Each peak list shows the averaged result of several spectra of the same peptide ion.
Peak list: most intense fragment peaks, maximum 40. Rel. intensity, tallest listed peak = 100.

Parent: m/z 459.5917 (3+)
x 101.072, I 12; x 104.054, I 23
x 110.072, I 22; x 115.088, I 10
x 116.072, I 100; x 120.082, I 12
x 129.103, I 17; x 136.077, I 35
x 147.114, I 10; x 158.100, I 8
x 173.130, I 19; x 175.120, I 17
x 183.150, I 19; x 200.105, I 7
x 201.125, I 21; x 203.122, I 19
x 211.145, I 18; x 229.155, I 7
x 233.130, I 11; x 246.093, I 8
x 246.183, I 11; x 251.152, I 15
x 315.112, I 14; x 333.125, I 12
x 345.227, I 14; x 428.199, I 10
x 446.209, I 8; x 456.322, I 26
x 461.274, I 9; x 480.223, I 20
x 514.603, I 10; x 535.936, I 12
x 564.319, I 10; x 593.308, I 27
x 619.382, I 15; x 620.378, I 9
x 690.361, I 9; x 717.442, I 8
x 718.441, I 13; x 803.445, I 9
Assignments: 101.072 -> immonium Q; 104.054 -> immonium M; 129.103 -> y1-H2O; 136.077 -> immonium Y; 147.114 -> y1; 229.155 -> y2-NH3; 246.093 -> b2; 246.183 -> y2; 315.112 -> b3-H2O; 333.125 -> b3; 428.199 -> b4-H2O; 446.209 -> b4; 456.322 -> y4; 619.382 -> y5; 620.378 -> y5 M+1
Sequence: MNSLIAQYPLVK, probability 99%
Share of listed intensity explained: 33%; Cleavages seen: 7 of 11; Protein: D-serine dehydratase (dsdA, P00926); Order taken from the database: M1-N2, I5-Q7, P9-L10

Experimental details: Source organism: Escherichia coli. The data were collected using HCD fragmentation.